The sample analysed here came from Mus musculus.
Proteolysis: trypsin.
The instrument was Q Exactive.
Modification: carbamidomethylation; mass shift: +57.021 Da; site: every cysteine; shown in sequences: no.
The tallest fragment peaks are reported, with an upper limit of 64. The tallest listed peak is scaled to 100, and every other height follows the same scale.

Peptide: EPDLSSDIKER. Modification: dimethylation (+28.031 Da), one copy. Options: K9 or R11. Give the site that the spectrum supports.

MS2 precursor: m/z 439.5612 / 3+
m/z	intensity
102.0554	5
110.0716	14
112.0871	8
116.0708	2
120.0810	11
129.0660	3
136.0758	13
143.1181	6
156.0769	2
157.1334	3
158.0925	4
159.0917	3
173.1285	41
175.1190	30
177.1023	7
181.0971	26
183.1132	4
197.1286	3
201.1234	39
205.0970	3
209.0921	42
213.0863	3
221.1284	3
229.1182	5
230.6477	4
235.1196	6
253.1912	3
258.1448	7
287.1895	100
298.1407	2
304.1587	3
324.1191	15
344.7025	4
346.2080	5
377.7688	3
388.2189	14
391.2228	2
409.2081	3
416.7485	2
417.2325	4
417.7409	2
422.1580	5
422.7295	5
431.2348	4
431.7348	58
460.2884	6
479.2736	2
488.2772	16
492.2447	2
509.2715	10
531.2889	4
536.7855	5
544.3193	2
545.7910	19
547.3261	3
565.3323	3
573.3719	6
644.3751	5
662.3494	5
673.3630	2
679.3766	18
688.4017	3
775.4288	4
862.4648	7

The modification sits at K9, so the peptide is EPDLSSDIK[Dimethyl]ER. There is a fit between y1 at 175.1190 and y2 at 304.1587 and K9, and none between y1 at 175.1190 and y2 at 304.1587 and R11.

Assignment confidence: 90%
Ion assignments: a1 at 102.0554 | R-17 immonium at 112.0871 | y1-17 at 158.0925 | internal LS-28 at 173.1285 | y1 at 175.1190 | internal LS-18 at 183.1132 | internal LS at 201.1234 | b2-18 at 209.0921 | internal PD at 213.0863 | internal DL at 229.1182 | y3^2 at 230.6477 | y4^2 at 287.1895 | y2 at 304.1587 | b3-18 at 324.1191 | y5^2 at 344.7025 | y6^2 at 388.2189 | y7-18^2 at 422.7295 | y7^2 at 431.7348 | y3 at 460.2884 | y8-18^2 at 479.2736 | y8^2 at 488.2772 | y9-18^2 at 536.7855 | y9^2 at 545.7910 | y4 at 573.3719 | y5 at 688.4017 | y6 at 775.4288 | y7 at 862.4648